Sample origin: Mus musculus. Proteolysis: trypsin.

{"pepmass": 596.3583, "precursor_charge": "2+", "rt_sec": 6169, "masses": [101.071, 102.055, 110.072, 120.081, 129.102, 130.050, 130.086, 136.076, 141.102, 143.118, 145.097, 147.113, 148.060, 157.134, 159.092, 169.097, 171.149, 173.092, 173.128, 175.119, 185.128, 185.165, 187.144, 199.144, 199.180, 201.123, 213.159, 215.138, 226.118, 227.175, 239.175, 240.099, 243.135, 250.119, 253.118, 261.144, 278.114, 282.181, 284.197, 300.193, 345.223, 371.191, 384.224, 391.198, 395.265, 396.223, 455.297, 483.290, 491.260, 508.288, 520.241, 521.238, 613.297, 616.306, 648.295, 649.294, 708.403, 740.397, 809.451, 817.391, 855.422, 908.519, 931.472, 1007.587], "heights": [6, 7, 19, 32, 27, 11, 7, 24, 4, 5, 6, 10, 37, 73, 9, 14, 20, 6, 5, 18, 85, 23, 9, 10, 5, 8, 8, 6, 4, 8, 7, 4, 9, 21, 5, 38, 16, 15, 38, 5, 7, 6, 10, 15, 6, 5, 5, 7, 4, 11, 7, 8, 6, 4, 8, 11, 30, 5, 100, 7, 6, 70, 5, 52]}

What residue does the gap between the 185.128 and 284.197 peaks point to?
Gap 99.069: valine (V), residue mass 99.068.

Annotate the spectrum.
ion	m/z
Imm-Y	136.076
a2	157.134
internal VV-28	171.149
internal VT-28	173.128
y1	175.119
b2	185.128
internal IV-28	185.165
internal TL-28	187.144
internal VV	199.144
internal VT	201.123
internal IV	213.159
internal TL	215.138
internal VVT-18	282.181
b3	284.197
internal VVT	300.193
y3	345.223
y7-18^2	396.223
y4-17	491.260
y4	508.288
y6	708.403
y7	809.451
y8	908.519
y9	1007.587

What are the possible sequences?
1. AIVVTLSYGLR (99%)

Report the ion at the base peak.
Ion: y7. m/z: 809.451. Corresponds to the last 7 residues (TLSYGLR), charge 1+.

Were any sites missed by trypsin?
No, none.